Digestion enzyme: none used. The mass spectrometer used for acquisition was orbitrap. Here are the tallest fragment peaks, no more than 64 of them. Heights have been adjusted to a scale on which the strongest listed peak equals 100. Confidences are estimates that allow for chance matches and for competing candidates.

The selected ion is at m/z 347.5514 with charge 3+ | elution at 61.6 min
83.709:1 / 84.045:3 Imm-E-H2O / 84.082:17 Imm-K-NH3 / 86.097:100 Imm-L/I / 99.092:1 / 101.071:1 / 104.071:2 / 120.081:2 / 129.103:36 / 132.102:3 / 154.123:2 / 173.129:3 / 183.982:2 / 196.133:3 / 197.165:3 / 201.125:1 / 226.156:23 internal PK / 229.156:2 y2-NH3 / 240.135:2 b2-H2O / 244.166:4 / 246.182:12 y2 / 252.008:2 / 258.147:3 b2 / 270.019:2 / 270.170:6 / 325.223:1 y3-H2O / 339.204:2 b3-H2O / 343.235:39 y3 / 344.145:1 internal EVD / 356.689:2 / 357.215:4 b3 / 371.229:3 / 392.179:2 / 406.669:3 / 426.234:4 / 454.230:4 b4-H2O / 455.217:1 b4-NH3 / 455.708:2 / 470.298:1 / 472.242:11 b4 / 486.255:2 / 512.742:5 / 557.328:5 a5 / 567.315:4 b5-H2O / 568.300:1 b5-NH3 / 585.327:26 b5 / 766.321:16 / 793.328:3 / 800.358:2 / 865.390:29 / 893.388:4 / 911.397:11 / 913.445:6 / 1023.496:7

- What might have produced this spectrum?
  KEVDLIPKV (99%)

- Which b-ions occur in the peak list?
  b2, b3, b4 and b5.

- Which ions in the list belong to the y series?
  y2 and y3.

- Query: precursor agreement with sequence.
  The expected m/z is 347.5499, making the error +4.4 ppm.